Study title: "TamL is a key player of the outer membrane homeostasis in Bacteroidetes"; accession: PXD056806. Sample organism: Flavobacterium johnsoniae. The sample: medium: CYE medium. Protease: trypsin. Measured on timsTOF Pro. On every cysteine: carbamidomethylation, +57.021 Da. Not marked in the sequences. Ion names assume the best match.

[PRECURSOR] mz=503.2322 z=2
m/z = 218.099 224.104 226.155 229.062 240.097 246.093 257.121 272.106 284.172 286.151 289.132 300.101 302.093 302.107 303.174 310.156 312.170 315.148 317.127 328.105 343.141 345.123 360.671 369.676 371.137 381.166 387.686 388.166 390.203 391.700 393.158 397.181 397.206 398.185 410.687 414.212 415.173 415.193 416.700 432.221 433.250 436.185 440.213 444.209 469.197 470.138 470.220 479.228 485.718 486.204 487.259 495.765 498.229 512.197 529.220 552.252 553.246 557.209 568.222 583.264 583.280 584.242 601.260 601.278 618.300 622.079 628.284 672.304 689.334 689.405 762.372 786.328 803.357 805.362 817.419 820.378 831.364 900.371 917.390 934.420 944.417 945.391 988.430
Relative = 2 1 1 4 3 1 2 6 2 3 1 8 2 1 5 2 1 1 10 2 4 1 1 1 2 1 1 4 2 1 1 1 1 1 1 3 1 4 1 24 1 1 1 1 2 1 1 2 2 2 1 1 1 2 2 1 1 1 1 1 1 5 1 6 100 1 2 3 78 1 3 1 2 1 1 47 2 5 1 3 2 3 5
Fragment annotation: 303.174 [y2]; 432.221 [y3]; 618.300 [y4]; 689.334 [y5]; 820.378 [y6]; 410.687 [y6²⁺]; 934.420 [y7]; 317.127 [b3]; 388.166 [b4]; 286.151 [y2-NH3]; 414.212 [y3-H2O]; 415.193 [y3-NH3]; 601.278 [y4-NH3]; 672.304 [y5-NH3]; 803.357 [y6-NH3]; 917.390 [y7-NH3]; 300.101 [b3-NH3]; 371.137 [b4-NH3]; 289.132 [a3]; 246.093 [internal-NM]
Possible peptides: {"ANMAWEQR": "99%"}
Modifications: none
Formula: C42H64N14O13S
Intensity explained: 73%
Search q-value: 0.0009
From protein: L-glutamate gamma-semialdehyde dehydrogenase (SAMN05444388_101152, A0A1M5FX64)
Position in protein: 96-103